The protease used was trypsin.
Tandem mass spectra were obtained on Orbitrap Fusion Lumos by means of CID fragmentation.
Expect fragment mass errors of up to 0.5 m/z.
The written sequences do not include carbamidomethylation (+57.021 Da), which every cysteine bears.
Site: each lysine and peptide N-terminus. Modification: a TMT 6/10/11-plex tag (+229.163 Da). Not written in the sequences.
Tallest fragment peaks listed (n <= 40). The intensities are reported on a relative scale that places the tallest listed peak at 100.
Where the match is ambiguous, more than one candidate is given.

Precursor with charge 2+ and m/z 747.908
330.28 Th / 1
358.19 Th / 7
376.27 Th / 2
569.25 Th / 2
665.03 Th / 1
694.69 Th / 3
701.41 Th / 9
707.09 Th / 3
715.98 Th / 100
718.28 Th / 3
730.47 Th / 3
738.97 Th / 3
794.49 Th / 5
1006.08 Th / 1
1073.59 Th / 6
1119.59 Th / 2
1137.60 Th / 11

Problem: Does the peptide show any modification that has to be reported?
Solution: Reportable modification: yes; oxidation on M5.

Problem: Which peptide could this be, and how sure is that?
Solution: QPMDM[Oxidation]GTIK, probability 0.99

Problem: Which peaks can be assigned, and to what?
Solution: y8 at 1137.60 | b4 at 701.41 | y5 at 794.49 | precursor-H2O 2+ at 738.97 | y1 at 376.27 | b3-NH3 at 569.25 | a1 at 330.28

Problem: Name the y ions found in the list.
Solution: y1, y5 and y8.

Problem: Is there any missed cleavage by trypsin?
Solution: No, none.

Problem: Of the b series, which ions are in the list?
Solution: b4.